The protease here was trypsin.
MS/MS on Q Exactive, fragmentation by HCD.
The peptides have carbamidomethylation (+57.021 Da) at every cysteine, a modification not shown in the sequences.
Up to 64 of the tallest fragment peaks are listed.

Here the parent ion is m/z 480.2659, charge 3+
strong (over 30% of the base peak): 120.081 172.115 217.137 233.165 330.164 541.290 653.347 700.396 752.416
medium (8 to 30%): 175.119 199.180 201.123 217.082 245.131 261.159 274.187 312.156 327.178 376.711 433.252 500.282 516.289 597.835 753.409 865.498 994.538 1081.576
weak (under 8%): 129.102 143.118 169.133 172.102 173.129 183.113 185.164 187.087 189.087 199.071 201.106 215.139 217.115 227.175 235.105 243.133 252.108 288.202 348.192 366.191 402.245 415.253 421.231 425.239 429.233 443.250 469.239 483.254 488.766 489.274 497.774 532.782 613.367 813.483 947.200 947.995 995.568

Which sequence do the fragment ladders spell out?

Converting the precursor at m/z 480.2659 (3+) to neutral mass gives 1437.776 Da.

Reading the y ions from the C-terminus, with water plus a proton (19.018) as the start:
y1 175.119: +156.101 = R
y2 288.202: +113.083 = L/I
y3 402.245: +114.043 = N
y4 516.289: +114.044 = N
y5 653.347: +137.058 = H
y6 752.416: +99.069 = V
y7 865.498: +113.082 = L/I
y8 994.538: +129.040 = E
y9 1081.576: +87.038 = S
How far from the last y ion to MH+? 357.21 = a stretch that the mass alone does not identify

Partial sequence: {357.21}SELVHNNLR. L stands for leucine or isoleucine, which have the same mass.

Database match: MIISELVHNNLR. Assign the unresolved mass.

357.21 = MII (calculated 357.209)
Its calculated mass is 1437.776 Da, and the precursor gives 1437.776.

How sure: secure
Peak identities: 173.129 is internal IS-28; 175.119 is y1; 183.113 is internal IS-18; 189.087 is internal SE-28; 199.071 is internal SE-18; 199.180 is internal II-28; 201.123 is internal IS; 215.139 is internal EL-28; 217.082 is internal SE; 217.137 is a2; 227.175 is internal II; 243.133 is internal EL; 245.131 is b2; 252.108 is internal HN; 288.202 is y2; 312.156 is internal ISE-18; 327.178 is y5^2; 330.164 is internal ISE; 376.711 is y6^2; 402.245 is y3; 429.233 is internal SELV; 433.252 is y7^2; 443.250 is internal IISE; 488.766 is y8-18^2; 497.774 is y8^2; 516.289 is y4; 532.782 is y9-17^2; 541.290 is y9^2; 597.835 is y10^2; 653.347 is y5; 752.416 is y6; 865.498 is y7; 994.538 is y8; 1081.576 is y9
Likely co-fragmented peptide: FLSLPEVR, 2+, precursor 480.78. Ions: 261.159 is b2; 274.187 is y2; 348.192 is b3; 500.282 is y4; 613.367 is y5; 700.396 is y6; 813.483 is y7